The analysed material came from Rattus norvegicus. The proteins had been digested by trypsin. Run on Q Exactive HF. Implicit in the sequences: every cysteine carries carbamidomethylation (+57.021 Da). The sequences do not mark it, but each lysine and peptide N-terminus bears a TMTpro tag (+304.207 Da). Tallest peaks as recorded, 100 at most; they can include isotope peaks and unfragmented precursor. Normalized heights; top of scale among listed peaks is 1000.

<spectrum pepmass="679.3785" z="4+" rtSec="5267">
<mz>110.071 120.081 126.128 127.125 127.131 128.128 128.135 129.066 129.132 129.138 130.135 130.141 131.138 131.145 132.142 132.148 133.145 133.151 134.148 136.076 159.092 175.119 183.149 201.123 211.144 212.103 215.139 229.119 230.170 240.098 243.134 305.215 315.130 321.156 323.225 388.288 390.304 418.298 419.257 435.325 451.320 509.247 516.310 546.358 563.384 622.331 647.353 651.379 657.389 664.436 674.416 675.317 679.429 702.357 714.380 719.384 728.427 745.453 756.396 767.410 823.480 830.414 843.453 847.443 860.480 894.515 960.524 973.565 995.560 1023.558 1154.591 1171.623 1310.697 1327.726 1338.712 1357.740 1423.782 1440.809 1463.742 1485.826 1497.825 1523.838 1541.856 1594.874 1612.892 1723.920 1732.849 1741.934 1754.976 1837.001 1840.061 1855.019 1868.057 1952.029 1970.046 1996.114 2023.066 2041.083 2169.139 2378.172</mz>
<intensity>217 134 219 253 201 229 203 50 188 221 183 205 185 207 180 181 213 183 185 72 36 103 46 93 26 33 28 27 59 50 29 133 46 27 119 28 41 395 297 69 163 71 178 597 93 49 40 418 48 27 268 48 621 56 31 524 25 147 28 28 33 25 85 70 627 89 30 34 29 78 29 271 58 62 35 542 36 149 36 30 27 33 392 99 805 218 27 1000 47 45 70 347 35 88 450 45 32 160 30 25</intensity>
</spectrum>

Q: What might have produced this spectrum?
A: LQQADIEATLRPNLQPLGNYR [secure]

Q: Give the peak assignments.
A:
| m/z | ion |
|---|---|
| 126.13 | reporter |
| 127.13 | reporter |
| 127.13 | reporter |
| 128.13 | reporter |
| 128.14 | reporter |
| 129.13 | reporter |
| 129.14 | reporter |
| 130.14 | reporter |
| 130.14 | reporter |
| 131.14 | reporter |
| 131.15 | reporter |
| 132.14 | reporter |
| 132.15 | reporter |
| 133.15 | reporter |
| 133.15 | reporter |
| 134.15 | reporter |
| 136.08 | immonium Y |
| 175.12 | y1 |
| 183.15 | int(PL-CO) |
| 201.12 | int(DI-CO) |
| 211.14 | int(PL) |
| 212.10 | int(PN) |
| 215.14 | int(TL) |
| 229.12 | int(DI) |
| 243.13 | int(IE) |
| 305.22 | whole tag |
| 315.13 | int(QAD) |
| 321.16 | y2-NH3 |
| 390.30 | a1 |
| 418.30 | b1 |
| 509.25 | y4 |
| 546.36 | b2 |
| 622.33 | y5 |
| 657.39 | b3-NH3 |
| 674.42 | b3 |
| 702.36 | y6-NH3 |
| 719.38 | y6 |
| 728.43 | b4-NH3 |
| 745.45 | b4 |
| 830.41 | y7-NH3 |
| 843.45 | b5-NH3 |
| 847.44 | y7 |
| 860.48 | b5 |
| 960.52 | y8 |
| 973.57 | b6 |
| 1154.59 | y10-NH3 |
| 1171.62 | y10 |
| 1310.70 | y11-NH3 |
| 1327.73 | y11 |
| 1357.74 | p++ |
| 1423.78 | y12-NH3 |
| 1440.81 | y12 |
| 1523.84 | y13-H2O |
| 1541.86 | y13 |
| 1594.87 | y14-H2O |
| 1612.89 | y14 |
| 1723.92 | y15-H2O |
| 1741.93 | y15 |
| 1754.98 | b13 |
| 1837.00 | y16-H2O |
| 1840.06 | a14 |
| 1855.02 | y16 |
| 1868.06 | b14 |
| 1952.03 | y17-H2O |
| 1970.05 | y17 |
| 1996.11 | b15 |
| 2023.07 | y18-H2O |
| 2041.08 | y18 |
| 2169.14 | y19 |

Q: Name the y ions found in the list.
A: y1, y4, y5, y6, y7, y8, y10, y11, y12, y13, y14, y15, y16, y17, y18 and y19.

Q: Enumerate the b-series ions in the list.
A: b1, b2, b3, b4, b5, b6, b13, b14 and b15.